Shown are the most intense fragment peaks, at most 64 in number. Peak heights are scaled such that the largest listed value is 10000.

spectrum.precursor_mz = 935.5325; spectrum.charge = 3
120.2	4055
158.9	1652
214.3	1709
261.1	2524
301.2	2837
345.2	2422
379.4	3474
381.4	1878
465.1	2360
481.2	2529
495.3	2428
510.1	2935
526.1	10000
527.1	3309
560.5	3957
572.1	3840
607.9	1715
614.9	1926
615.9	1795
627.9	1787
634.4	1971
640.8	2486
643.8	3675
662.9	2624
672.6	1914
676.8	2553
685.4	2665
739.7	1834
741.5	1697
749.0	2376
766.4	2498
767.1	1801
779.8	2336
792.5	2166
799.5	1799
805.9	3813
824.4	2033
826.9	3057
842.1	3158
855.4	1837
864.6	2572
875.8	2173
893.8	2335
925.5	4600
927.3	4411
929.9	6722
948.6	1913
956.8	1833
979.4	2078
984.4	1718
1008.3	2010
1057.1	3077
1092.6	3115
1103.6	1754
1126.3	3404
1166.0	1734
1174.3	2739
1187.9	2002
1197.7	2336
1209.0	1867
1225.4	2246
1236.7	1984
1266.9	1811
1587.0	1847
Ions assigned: y6 at 741.5, y9++ +PVI at 526.1, y4-H2O at 481.2, a4 at 301.2, precursor-H2O+++ at 929.9, immonium F at 120.2
Interpretation: TAGVFAEQVIRPTGLVDPVIEIRPAR - 0.60

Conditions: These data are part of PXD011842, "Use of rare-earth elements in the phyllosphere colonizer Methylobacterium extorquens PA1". The sample was obtained from Methylorubrum extorquens PA1. Enzyme used for proteolysis: trypsin. Run on Orbitrap Fusion, fragmented with HCD. Expect fragment mass errors of up to 0.5 m/z.